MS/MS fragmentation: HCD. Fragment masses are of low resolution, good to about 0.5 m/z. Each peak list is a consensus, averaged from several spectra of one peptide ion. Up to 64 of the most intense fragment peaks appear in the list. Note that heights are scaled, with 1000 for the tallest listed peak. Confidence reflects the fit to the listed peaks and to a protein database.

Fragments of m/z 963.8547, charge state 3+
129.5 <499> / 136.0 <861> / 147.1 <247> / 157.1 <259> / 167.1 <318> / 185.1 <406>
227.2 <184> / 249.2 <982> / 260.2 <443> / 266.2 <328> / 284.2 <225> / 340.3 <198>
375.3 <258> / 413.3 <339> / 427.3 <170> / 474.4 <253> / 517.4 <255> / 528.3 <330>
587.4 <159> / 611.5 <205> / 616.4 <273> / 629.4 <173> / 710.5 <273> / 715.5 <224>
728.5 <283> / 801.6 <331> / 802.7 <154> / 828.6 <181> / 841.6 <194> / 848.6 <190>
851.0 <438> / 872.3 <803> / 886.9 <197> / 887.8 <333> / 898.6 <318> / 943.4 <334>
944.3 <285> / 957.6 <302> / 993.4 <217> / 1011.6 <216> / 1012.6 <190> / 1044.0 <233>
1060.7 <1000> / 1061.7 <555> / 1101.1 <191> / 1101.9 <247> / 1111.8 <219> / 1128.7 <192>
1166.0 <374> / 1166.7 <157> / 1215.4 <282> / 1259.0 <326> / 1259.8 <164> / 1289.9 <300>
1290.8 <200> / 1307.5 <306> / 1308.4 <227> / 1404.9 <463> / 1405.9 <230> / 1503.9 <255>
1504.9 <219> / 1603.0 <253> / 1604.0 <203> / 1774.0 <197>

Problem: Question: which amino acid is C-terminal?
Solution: Lysine, symbol K.

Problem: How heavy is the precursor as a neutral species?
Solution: 2888.542 Da; that is (m/z − 1.00728) times 3.

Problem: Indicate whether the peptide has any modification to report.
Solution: No, there is none to report.

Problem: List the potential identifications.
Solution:
1. YIPSVEDTVLGIVVDTKPDNFLVDIK - 0.99

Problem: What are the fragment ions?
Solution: 136.0 (imm. Y) | 147.1 (y(1)) | 249.2 (a(2)) | 260.2 (y(2)) | 375.3 (y(3)) | 474.4 (y(4)) | 587.4 (y(5)) | 848.6 (y(7)) | 872.3 (y(24)+++) | 886.9 (y(16)++) | 943.4 (y(17)++) | 993.4 (y(18)++) | 1044.0 (y(19)++) | 1060.7 (y(9)) | 1061.7 (y(9) iso1) | 1101.1 (y(20)++) | 1166.0 (y(21)++) | 1215.4 (y(22)++) | 1259.0 (y(23)++) | 1289.9 (y(11)) | 1290.8 (y(11) iso1) | 1307.5 (y(24)++) | 1404.9 (y(12)) | 1405.9 (y(12) iso1) | 1503.9 (y(13)) | 1504.9 (y(13) iso1) | 1603.0 (y(14)) | 1604.0 (y(14) iso1)